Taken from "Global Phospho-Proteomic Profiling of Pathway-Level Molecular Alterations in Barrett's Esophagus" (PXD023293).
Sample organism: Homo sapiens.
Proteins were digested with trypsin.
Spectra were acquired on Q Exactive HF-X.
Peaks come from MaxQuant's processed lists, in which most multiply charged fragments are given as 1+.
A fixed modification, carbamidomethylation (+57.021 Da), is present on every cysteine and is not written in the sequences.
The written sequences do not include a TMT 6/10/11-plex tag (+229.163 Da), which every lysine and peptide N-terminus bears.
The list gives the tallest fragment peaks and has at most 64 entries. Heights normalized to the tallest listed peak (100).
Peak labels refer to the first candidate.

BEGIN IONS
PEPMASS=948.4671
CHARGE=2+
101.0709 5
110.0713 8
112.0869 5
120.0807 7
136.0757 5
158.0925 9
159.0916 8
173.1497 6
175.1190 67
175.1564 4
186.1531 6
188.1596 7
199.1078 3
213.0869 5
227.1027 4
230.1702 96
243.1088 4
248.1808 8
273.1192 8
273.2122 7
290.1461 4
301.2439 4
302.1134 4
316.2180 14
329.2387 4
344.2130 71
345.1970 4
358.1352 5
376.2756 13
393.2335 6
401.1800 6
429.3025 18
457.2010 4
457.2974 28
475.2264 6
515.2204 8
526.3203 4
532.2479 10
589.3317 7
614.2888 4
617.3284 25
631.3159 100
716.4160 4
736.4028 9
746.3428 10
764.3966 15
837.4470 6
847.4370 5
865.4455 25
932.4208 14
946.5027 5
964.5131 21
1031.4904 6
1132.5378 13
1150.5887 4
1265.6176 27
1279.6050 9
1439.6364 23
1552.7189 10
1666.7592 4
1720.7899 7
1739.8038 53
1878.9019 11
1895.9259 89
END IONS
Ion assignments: {"y1": 175.1190, "y2": 290.1461, "y4": 475.2264, "y5": 532.2479, "y6": 631.3159, "y7": 746.3428, "y8": 932.4208, "y9": 1031.4904, "y10": 1132.5378, "y11": 1279.6050, "y12": 1439.6364, "y13": 1552.7189, "b1": 344.2130, "b2": 457.2974, "b3": 617.3284, "b4": 764.3966, "b5": 865.4455, "b6": 964.5131, "b7": 1150.5887, "b8": 1265.6176, "y1-NH3": 158.0925, "y2-NH3": 273.1192, "y3-NH3": 401.1800, "y5-NH3": 515.2204, "y6-NH3": 614.2888, "b5-H2O": 847.4370, "b6-H2O": 946.5027, "a1": 316.2180, "a2": 429.3025, "a3": 589.3317, "a4": 736.4028, "a5": 837.4470, "p": 1895.9259, "int(GGQ)": 243.1088, "int(WD)": 302.1134, "int(GGQD)": 358.1352, "immonium Q": 101.0709, "immonium R-NH3": 112.0869, "immonium F": 120.0807, "immonium W": 159.0916, "intact tag": 230.1702}
First choice: NICFTVWDVGGQDR (prob. 99%)
Modifications: only the fixed ones
Chemical formula: C80[13C]4H127N22[15N]O25S
Theoretical neutral mass: 1894.9199 Da
Matched intensity: 82%
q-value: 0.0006
Protein match: ADP-ribosylation factor 4 (ARF4, P18085)
Protein positions: 60-73
Taxon: Homo sapiens
Neutral mass: 1894.920 Da
Order not shown by the fragments: G11-Q12